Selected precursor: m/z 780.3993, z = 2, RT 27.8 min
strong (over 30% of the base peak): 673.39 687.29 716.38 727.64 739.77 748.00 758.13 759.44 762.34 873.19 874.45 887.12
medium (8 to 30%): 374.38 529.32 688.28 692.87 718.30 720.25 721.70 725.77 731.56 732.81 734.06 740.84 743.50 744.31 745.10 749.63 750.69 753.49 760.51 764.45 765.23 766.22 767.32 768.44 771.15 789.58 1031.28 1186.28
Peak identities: 687.29 = b5, 873.19 = y9, 673.39 = y7, 758.13 = b6, 887.12 = b7, 771.15 = p-H2O++, 1031.28 = b9, 688.28 = b5 iso1, 1186.28 = y12, 529.32 = y5
Interpretation: (+229.16)-GSPTDAEGSPGLSR
Match confidence: probable, 90%
Chemical formula: C61[13C]4H107N18[15N]O25 | Error: +3.2 ppm | Intensity explained: 34% | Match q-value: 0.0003 | Protein: Rho guanine nucleotide exchange factor 40 (ARHGEF40, Q8TER5) | Species: Homo sapiens

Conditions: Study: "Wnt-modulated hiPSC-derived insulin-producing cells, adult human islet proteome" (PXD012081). Sampled organism(s): Homo sapiens. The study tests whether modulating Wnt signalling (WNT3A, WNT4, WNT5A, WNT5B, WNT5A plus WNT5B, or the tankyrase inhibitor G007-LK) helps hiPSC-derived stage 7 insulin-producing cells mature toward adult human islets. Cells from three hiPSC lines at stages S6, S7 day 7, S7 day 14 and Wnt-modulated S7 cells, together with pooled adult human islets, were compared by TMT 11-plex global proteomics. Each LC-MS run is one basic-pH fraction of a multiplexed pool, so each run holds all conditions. Sample details: run type: fraction series; material: hiPSC-derived pancreatic endocrine cells and adult pancreatic islets (mixed in TMT pool); extract: basic pH reversed-phase peptide fraction. The digest was prepared with trypsin. Run on Orbitrap Fusion, fragmented with CID. Fragment masses are of low resolution, good to about 0.5 m/z.